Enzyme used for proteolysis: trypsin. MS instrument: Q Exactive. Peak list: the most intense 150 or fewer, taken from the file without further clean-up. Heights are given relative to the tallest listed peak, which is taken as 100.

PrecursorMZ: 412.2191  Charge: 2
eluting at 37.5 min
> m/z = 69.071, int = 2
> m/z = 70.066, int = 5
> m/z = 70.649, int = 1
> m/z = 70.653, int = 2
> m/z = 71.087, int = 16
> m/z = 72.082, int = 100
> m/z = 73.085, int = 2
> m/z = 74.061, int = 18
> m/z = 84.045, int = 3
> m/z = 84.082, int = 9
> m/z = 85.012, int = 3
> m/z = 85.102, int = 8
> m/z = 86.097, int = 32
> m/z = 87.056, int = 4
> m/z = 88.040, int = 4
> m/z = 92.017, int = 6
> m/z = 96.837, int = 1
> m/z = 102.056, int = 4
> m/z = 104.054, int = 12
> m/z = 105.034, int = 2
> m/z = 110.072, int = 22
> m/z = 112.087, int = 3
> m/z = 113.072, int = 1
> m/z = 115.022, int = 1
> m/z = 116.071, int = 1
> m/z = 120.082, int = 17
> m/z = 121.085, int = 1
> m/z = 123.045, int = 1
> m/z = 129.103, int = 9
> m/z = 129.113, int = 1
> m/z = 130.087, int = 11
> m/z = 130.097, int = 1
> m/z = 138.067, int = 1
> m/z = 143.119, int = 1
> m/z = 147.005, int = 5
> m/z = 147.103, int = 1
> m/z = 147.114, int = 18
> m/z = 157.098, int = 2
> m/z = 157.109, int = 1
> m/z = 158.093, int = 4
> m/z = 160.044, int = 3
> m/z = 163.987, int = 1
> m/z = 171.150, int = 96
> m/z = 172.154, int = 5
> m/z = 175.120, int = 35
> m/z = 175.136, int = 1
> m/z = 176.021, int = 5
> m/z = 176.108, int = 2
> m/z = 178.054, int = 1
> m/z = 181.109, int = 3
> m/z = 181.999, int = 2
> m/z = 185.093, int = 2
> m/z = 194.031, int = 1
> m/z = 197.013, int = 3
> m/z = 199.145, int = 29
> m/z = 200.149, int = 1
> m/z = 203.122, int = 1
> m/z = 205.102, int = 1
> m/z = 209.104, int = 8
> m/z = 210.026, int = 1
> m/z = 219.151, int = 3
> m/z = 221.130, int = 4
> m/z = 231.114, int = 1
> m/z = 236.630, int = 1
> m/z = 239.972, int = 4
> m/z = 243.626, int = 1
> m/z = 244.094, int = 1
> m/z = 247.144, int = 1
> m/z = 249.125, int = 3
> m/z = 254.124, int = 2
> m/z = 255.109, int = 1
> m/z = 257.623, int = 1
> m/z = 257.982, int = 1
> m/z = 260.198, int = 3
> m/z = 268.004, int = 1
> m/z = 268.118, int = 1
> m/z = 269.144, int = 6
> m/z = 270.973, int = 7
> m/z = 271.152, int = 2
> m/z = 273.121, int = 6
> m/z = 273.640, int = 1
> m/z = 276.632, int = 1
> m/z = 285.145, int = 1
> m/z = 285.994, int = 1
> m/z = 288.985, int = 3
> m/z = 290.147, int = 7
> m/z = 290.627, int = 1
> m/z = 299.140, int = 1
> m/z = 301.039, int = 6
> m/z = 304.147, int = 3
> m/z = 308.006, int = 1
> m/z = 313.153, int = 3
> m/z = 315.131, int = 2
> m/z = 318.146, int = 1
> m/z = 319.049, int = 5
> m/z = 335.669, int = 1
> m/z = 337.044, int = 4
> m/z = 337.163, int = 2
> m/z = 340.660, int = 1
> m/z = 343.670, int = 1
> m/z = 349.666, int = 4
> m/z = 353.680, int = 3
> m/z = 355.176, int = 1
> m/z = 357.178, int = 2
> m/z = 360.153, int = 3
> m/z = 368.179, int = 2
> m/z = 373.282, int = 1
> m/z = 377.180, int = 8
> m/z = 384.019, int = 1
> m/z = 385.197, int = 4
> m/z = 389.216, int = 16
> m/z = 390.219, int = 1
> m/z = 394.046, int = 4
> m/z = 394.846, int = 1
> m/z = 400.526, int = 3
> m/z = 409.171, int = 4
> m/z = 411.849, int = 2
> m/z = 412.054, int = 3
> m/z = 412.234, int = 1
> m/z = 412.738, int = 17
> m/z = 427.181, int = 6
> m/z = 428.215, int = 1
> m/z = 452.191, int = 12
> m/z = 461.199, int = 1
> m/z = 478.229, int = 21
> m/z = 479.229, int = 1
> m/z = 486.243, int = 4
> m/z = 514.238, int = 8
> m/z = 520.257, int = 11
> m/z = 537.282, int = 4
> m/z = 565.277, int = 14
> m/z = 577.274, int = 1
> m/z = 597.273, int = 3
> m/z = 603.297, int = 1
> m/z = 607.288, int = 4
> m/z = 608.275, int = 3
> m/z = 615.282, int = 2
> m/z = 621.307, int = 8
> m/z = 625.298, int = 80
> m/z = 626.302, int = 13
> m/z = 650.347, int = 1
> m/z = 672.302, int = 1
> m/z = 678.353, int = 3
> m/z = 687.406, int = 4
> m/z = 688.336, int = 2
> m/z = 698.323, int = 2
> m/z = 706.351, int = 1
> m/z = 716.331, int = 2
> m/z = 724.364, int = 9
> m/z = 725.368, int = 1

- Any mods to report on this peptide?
  Negative.

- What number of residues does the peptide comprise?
  The peptide is 7 residues long.

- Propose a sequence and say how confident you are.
  VVFTSDR - 99%

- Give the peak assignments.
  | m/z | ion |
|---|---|
| 72.082 | imm(V) |
| 171.150 | a2 |
| 625.298 | y5 |
| 175.120 | y1 |
| 199.145 | b2 |
| 478.229 | y4 |
| 74.061 | imm(T) |
| 120.082 | imm(F) |
| 626.302 | y5 M+1 |
| 724.364 | y6 |
| 377.180 | y3 |
| 290.147 | y2 |
| 273.121 | y2-NH3 |
| 172.154 | a2 M+1 |
| 88.040 | imm(D) |
| 221.130 | int(FT-CO) |
| 607.288 | y5-H2O |
| 158.093 | y1-NH3 |
| 219.151 | int(VF-CO) |
| 112.087 | imm(R-NH3) |
| 608.275 | y5-NH3 |
| 304.147 | y5-H2O^2+ |
| 353.680 | y6-H2O^2+ |
| 313.153 | y5^2+ |
| 360.153 | y3-NH3 |
| 249.125 | int(FT) |
| 73.085 | imm(V) M+1 |
| 231.114 | int(FT-H2O) |
| 247.144 | int(VF) |
| 461.199 | y4-NH3 |
| 200.149 | b2 M+1 |
| 479.229 | y4 M+1 |
| 725.368 | y6 M+1 |
| 157.109 | y1-H2O |
| 706.351 | y6-H2O |
| 121.085 | imm(F) M+1 |
| 129.113 | imm(R) |
Apparently also in the isolation window: HAQDIIK, 2+, precursor 412.73. Ions: y1 147.114, b2 209.104, y2 260.198, b3 337.163, y3 373.282, b4 452.191, b5 565.277, y6 687.406